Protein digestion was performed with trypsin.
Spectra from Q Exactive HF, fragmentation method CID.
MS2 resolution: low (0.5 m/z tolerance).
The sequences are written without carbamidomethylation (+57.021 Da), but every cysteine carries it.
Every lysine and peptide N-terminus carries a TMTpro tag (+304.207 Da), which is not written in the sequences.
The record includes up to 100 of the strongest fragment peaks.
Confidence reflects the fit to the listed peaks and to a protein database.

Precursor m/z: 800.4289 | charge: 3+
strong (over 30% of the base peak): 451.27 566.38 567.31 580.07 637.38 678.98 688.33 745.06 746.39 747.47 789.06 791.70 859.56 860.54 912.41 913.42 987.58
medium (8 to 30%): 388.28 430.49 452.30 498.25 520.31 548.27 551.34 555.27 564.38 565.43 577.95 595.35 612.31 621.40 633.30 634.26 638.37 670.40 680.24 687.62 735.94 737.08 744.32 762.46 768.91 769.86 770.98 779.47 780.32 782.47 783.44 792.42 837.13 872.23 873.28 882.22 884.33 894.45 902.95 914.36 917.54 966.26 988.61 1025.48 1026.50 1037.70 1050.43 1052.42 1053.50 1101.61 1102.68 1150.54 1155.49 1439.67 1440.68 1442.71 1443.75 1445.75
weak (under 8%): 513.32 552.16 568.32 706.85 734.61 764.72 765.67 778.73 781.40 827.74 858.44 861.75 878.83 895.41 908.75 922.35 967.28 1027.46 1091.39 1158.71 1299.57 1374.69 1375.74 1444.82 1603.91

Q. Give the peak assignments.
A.
451.27: y_1 +K
566.38: y_2 +D
637.38: y_3 +A
912.41: y_5 +DC
1025.48: y_6 +I
513.32: y_6(2+)
577.95: y_7(2+) +E
621.40: y_8(2+) +S
706.85: y_10(2+) +NG
770.98: y_11(2+) +Q
520.31: b_2 +SQ
633.30: b_3 +I
746.39: b_4 +L
859.56: b_5 +I
987.58: b_6 +Q
1101.61: b_7 +N
1158.71: b_8 +G
580.07: b_8(2+)
1374.69: b_10 +SE
688.33: b_10(2+)
744.32: b_11(2+) +I
882.22: b_13(2+) +DC
917.54: b_14(2+) +A
548.27: y_2-H2O
780.32: y_4-NH3
678.98: b_10-H2O(2+)
452.30: y_1 13C
567.31: y_2 13C
634.26: b_3 13C
638.37: y_3 13C
781.40: y_4-NH3 13C
860.54: b_5 13C
913.42: y_5 13C
988.61: b_6 13C
1375.74: b_10 13C

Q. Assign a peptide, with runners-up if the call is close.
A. SQILIQNGSEIDCADK
Confidence in the match: very strong, 99%

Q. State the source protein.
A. Serine/threonine-protein phosphatase 6 regulatory ankyrin repeat subunit C (ANKRD52, Q8NB46), residues 322 to 337.

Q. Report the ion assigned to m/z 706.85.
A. Peak m/z 706.85 -> y_10(2+): the last 10 residues (NGSEIDCADK), charge 2+.

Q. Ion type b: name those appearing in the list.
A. b2, b3, b4, b5, b6, b7, b8, b10, b11, b13 and b14.

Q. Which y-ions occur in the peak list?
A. y1, y2, y3, y5, y6, y7, y8, y10 and y11.